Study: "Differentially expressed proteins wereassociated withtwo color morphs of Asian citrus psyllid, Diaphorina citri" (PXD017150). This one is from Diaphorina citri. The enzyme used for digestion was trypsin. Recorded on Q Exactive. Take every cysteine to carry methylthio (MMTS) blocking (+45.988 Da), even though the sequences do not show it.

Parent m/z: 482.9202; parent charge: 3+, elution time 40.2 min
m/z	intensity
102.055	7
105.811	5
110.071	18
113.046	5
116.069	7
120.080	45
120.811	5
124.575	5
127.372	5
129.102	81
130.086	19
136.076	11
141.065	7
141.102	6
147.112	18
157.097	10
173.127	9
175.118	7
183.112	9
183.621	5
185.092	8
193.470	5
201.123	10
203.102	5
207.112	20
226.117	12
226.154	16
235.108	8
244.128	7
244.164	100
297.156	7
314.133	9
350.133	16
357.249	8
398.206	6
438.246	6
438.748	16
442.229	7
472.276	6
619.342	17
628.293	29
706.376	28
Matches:
#1 ADKPTDISFDIPK (prob. 0.99)
Formula: C65H103N15O22
Matched intensity: 74%
Protein's organism: Diaphorina citri
Order taken from the database: A1-D6
Fragment ions:
120.080 immonium F
129.102 y1-H2O
130.086 y1-NH3
147.112 y1
173.127 internal IS-CO
183.112 internal IS-H2O
201.123 internal IS
207.112 internal SF-CO
226.154 y2-H2O
235.108 internal SF
244.128 internal DK
244.164 y2
297.156 b3-H2O
314.133 internal PTD
350.133 internal SFD
357.249 y3
442.229 internal DKPT
472.276 y4
619.342 y5
628.293 b6
706.376 y6